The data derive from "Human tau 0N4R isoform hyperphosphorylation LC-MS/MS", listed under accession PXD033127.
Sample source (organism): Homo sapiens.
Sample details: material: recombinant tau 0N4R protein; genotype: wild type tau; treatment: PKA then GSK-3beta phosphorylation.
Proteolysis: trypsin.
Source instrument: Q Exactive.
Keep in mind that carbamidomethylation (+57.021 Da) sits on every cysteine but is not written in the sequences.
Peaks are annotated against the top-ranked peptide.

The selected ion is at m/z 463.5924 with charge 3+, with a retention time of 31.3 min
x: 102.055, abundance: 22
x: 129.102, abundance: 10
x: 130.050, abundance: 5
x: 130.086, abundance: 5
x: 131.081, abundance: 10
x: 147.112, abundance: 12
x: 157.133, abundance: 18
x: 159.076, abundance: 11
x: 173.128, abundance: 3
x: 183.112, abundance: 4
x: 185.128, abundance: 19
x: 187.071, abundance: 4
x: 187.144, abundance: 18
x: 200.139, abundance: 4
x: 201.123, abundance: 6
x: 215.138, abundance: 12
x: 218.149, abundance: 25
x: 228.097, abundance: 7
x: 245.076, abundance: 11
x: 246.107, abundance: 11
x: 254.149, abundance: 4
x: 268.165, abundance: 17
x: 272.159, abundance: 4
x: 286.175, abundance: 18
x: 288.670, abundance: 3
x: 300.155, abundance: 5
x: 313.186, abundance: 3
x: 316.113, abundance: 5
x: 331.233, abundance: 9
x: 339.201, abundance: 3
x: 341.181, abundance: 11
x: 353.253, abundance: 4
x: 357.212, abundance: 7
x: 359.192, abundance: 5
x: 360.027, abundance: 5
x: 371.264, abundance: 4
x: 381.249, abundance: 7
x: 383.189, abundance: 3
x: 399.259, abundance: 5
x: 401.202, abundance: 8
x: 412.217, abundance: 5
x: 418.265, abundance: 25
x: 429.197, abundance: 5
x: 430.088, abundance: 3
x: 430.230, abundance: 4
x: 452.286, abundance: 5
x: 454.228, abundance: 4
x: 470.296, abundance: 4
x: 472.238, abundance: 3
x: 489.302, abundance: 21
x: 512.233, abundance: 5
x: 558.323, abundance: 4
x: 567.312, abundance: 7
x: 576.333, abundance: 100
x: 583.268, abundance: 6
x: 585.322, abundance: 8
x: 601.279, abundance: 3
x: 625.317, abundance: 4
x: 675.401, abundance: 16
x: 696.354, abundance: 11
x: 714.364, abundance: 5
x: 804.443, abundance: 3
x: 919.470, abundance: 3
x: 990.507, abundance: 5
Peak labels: 576.333 is y(6), 418.265 is y(4), 218.149 is y(2), 102.055 is Imm-E, 489.302 is y(5), 185.128 is b(2), 286.175 is b(3), 187.144 is internal TL-CO, 157.133 is a(2), 268.165 is b(3)-H2O, 675.401 is y(7), 215.138 is internal TL, 147.112 is y(1), 696.354 is b(7)-H2O, 245.076 is internal DE, 246.107 is internal SAS, 159.076 is internal SA, 129.102 is y(1)-H2O, 131.081 is internal SA-CO, 331.233 is y(3), 585.322 is b(6), 401.202 is internal TLAD, 381.249 is b(4)-H2O, 567.312 is b(6)-H2O, 228.097 is internal SAS-H2O, 357.212 is internal ATLA, 201.123 is y(2)-NH3, 714.364 is b(7), 316.113 is internal ADE, 130.086 is y(1)-NH3, 990.507 is y(10), 359.192 is internal SASL, 399.259 is b(4), 429.197 is internal LADE, 300.155 is internal LAD, 452.286 is b(5)-H2O, 187.071 is internal AD, 470.296 is b(5), 272.159 is internal ASL, 200.139 is y(2)-H2O, 254.149 is internal ASL-H2O, 558.323 is y(6)-H2O, 371.264 is a(4), 919.470 is y(9), 288.670 is y(6)++, 804.443 is y(8)
Match: LATLADEVSASLAK
Estimated probability: 99%
PTMs: none; Molecular formula: C60H105N15O22; Precursor error: -0.4 ppm; Intensity explained: 87%; Cleavages seen: 12 of 13; Protein: Microtubule-associated protein tau (MAPT, P10636); Stretches of unproven order: L1-A2